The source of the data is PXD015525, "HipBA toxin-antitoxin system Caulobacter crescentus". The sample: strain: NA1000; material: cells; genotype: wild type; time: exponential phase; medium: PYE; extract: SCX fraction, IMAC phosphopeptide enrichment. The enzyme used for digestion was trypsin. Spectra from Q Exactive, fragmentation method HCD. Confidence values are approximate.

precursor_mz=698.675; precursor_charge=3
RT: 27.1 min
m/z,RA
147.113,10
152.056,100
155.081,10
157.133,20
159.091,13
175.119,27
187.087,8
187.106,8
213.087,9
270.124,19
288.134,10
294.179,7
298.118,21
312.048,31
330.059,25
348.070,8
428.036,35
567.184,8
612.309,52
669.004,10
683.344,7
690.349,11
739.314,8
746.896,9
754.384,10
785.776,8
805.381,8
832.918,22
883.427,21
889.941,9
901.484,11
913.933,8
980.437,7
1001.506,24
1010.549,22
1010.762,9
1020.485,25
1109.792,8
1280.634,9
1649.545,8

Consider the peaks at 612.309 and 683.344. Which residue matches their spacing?
The two peaks differ by 71.035; this matches alanine (A), residue mass 71.037.

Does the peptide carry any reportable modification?
None.

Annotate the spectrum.
159.091	immonium W
175.119	y1
288.134	a2
298.118	b2-H2O
612.309	y6
683.344	y7
690.349	y13²⁺
746.896	y14²⁺
754.384	y8
832.918	y16²⁺
883.427	y9
889.941	y17²⁺
1020.485	y10
1280.634	y12

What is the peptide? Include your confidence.
1. EWNGDLVFLHEAAPGPADR	0.99

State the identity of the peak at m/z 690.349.
The peak at m/z 690.349 belongs to y13²⁺, i.e. the last 13 residues (VFLHEAAPGPADR), charge 2+.

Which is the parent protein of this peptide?
DNA mismatch repair protein MutS (mutS, Q9AC54), residues 792 to 810.

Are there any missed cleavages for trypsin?
None present.